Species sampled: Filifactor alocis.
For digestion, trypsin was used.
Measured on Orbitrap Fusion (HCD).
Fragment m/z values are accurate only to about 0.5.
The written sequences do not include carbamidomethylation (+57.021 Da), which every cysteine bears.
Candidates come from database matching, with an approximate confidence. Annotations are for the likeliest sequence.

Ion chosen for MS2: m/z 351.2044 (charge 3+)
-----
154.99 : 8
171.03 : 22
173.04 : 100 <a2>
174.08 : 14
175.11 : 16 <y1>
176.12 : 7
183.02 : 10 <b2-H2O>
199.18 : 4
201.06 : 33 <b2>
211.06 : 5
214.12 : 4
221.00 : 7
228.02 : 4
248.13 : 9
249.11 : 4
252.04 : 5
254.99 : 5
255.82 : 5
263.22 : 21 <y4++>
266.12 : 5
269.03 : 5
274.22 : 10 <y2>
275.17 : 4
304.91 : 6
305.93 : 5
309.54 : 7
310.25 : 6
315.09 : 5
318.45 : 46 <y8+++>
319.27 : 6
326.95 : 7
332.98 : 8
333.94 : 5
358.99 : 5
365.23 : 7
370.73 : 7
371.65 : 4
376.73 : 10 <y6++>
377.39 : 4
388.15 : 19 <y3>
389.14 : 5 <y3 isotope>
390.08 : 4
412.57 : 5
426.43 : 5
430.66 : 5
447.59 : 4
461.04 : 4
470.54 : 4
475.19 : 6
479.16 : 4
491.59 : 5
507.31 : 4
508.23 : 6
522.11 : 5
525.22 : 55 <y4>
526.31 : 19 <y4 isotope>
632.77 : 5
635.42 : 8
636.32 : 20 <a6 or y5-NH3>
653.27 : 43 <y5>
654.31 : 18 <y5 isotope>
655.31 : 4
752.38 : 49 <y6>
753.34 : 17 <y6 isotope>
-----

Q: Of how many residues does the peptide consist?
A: It has 9 residues.

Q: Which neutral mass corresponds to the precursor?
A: 1050.591 Da [(m/z − 1.00728) × 3].

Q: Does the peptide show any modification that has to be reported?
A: None to report.

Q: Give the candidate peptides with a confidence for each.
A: VTVVQHNVR (0.99)

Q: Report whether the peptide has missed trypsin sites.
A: No site was missed.

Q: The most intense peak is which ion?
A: m/z 173.04 represents a2, namely the first 2 residues (VT), charge 1+, minus CO.

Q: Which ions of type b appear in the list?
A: b2.